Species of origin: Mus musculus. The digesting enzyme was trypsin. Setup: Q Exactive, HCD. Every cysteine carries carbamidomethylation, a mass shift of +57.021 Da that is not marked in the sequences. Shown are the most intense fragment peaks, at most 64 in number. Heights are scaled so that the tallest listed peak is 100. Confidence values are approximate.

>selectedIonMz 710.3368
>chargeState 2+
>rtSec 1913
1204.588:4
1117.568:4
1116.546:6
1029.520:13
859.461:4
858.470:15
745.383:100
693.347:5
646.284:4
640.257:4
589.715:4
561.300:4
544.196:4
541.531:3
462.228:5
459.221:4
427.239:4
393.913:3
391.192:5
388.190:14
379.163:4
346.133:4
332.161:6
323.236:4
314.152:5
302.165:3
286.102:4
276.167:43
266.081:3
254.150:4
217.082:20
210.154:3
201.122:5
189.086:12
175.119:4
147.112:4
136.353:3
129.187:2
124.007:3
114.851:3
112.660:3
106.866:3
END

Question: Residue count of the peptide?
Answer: 14 residues long.

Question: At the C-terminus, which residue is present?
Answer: R, that is, arginine.

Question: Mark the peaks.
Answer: [(175.12, "y1 +R"), (276.17, "y2 +T"), (391.19, "y3 +D"), (462.23, "y4 +A"), (561.30, "y5 +V"), (745.38, "y7 +PS"), (858.47, "y8 +L"), (1029.52, "y10 +GN"), (217.08, "b2 +SE"), (286.10, "b3-H2O"), (544.20, "b6-H2O"), (189.09, "a2"), (346.13, "internal-SSGN")]

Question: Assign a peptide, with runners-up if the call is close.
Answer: {"SESSGNLPSVADTR": 0.99}

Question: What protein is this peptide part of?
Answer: A-kinase anchor protein 1, mitochondrial (Akap1, O08715), residues 101 to 114.

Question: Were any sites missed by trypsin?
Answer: None.

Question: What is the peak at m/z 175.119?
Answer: That's y1 at m/z 175.119, in other words the last residue (R), charge 1+.

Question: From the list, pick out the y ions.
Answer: y1, y2, y3, y4, y5, y7, y8 and y10.